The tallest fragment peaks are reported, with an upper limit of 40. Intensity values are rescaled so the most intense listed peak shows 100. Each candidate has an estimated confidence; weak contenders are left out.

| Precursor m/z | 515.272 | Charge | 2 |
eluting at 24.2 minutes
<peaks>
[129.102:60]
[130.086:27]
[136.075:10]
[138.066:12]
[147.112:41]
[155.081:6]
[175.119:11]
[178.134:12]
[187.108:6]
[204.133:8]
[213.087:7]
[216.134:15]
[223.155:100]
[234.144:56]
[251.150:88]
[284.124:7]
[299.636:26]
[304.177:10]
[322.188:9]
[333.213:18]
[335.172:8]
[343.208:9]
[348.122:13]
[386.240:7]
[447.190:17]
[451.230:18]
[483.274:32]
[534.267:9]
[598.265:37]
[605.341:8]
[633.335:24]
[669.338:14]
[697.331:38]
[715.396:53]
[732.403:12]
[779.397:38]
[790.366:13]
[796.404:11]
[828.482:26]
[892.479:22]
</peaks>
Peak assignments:
y1: 147.11
y2: 234.14
y3: 333.21
y7: 779.40
y8: 892.48
b2: 251.15
b3: 322.19
b4: 451.23
b5: 598.27
b5²⁺: 299.64
b6: 697.33
b7: 796.40
y1-H2O: 129.10
y1-NH3: 130.09
y2-H2O: 216.13
y7-CH4SO: 715.40
y8-CH4SO: 828.48
b3-H2O: 304.18
b5-CH4SO: 534.27
b6-CH4SO: 633.34
b7-CH4SO: 732.40
a2: 223.16
a6: 669.34
precursor-CH4SO²⁺: 483.27
int. VS: 187.11
int. AEM[+15.9949]: 348.12
int. AEM[+15.9949]V: 447.19
Leading candidate: HLAEM[+15.9949]VVSK
Reliability: secure
Elemental formula: C44H76N12O14S
Explained intensity: 87%
Order not fixed by the main ion series: none

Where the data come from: The sample derives from Marchantia polymorpha. Proteins were proteolysed with trypsin. Acquired on Orbitrap Exploris 480 with HCD.